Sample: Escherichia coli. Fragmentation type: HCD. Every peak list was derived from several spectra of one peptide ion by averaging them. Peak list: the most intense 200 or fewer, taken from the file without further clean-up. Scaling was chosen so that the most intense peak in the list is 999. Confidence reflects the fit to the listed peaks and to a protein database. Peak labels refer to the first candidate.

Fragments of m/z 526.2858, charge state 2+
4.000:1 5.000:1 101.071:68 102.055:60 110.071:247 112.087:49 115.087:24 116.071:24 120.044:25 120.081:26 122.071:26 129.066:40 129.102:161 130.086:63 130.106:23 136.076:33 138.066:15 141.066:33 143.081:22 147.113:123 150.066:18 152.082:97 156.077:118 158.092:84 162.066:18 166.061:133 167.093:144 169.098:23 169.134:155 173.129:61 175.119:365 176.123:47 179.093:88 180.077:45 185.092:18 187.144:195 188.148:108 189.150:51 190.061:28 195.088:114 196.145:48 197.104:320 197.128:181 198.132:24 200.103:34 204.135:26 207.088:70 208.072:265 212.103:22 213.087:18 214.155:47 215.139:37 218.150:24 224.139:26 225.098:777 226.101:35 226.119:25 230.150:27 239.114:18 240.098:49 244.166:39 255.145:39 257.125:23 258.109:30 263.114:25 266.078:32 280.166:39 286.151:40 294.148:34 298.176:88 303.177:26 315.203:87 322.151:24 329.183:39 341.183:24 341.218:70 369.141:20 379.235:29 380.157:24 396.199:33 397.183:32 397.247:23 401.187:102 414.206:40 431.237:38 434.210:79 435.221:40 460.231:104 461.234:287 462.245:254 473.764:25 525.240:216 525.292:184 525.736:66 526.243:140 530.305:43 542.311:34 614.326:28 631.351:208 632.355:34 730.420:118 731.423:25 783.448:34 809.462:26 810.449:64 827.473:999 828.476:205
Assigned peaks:
175.119  y1
303.177  y2
431.237  y3
530.305  y4
631.351  y5
730.420  y6
827.473  y7
225.098  b2
322.151  b3
158.092  y1-NH3
286.151  y2-NH3
414.206  y3-NH3
614.326  y5-NH3
809.462  y7-H2O
810.449  y7-NH3
473.764  y8-H2O++
207.088  b2-H2O
197.104  a2
169.134  internal-PV-CO
197.128  internal-PV
257.125  internal-QQ
280.166  internal-PVT-H2O
298.176  internal-PVT
329.183  internal-TVQ
397.247  internal-PVTV
101.071  Imm-Q
110.071  Imm-H
112.087  Imm-R-NH3
176.123  y1 isotope
198.132  internal-PV isotope
226.101  b2 isotope
632.355  y5 isotope
731.423  y6 isotope
828.476  y7 isotope
Best hit: SHPVTVQQR, probability 99%
Calculated mass: 1050.5570 Da; Explained intensity: 49%; Protein's organism: Escherichia coli; Order not shown by the fragments: S1-H2